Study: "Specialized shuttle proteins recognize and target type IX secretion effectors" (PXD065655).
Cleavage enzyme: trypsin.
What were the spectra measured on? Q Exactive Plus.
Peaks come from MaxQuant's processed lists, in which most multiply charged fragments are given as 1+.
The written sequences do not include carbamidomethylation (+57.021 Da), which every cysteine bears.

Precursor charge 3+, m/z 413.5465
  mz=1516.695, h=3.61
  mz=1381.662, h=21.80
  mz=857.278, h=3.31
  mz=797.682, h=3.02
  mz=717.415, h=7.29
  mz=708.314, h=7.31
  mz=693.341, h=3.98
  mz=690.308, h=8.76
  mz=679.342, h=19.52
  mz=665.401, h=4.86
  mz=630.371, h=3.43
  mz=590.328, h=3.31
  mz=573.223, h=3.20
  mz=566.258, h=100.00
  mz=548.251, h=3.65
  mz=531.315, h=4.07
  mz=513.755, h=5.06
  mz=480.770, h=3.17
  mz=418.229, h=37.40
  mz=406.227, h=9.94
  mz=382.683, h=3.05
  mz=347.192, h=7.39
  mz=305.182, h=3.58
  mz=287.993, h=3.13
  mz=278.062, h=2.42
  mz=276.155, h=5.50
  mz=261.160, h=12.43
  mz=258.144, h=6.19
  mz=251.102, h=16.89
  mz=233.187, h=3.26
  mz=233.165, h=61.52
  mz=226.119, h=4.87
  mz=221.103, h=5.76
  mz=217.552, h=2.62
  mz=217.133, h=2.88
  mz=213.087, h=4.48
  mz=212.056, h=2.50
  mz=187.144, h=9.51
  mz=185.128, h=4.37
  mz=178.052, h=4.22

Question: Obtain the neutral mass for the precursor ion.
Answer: 1237.618 Da, found by subtracting 1.00728 from the m/z and multiplying the difference by 3.

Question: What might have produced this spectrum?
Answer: DYDKSVIAAEK
Match confidence: 0.99

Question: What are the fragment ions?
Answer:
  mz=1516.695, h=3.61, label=unknown
  mz=1381.662, h=21.80, label=unknown
  mz=857.278, h=3.31, label=unknown
  mz=797.682, h=3.02, label=unknown
  mz=717.415, h=7.29, label=y7
  mz=708.314, h=7.31, label=b6
  mz=693.341, h=3.98, label=unknown
  mz=690.308, h=8.76, label=b6-H2O
  mz=679.342, h=19.52, label=unknown
  mz=665.401, h=4.86, label=unknown
  mz=630.371, h=3.43, label=y6
  mz=590.328, h=3.31, label=unknown
  mz=573.223, h=3.20, label=unknown
  mz=566.258, h=100.00, label=unknown
  mz=548.251, h=3.65, label=unknown
  mz=531.315, h=4.07, label=y5
  mz=513.755, h=5.06, label=unknown
  mz=480.770, h=3.17, label=y9²⁺
  mz=418.229, h=37.40, label=y4
  mz=406.227, h=9.94, label=unknown
  mz=382.683, h=3.05, label=unknown
  mz=347.192, h=7.39, label=y3
  mz=305.182, h=3.58, label=unknown
  mz=287.993, h=3.13, label=unknown
  mz=278.062, h=2.42, label=unknown
  mz=276.155, h=5.50, label=y2
  mz=261.160, h=12.43, label=unknown
  mz=258.144, h=6.19, label=y2-H2O
  mz=251.102, h=16.89, label=a2
  mz=233.187, h=3.26, label=unknown
  mz=233.165, h=61.52, label=unknown
  mz=226.119, h=4.87, label=unknown
  mz=221.103, h=5.76, label=unknown
  mz=217.552, h=2.62, label=unknown
  mz=217.133, h=2.88, label=unknown
  mz=213.087, h=4.48, label=unknown
  mz=212.056, h=2.50, label=unknown
  mz=187.144, h=9.51, label=unknown
  mz=185.128, h=4.37, label=unknown
  mz=178.052, h=4.22, label=unknown

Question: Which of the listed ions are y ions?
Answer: y2, y3, y4, y5, y6, y7 and y9.

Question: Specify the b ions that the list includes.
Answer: b6.

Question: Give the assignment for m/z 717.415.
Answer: The peak at m/z 717.415 comes from y7, that is, the last 7 residues (SVIAAEK), charge 1+.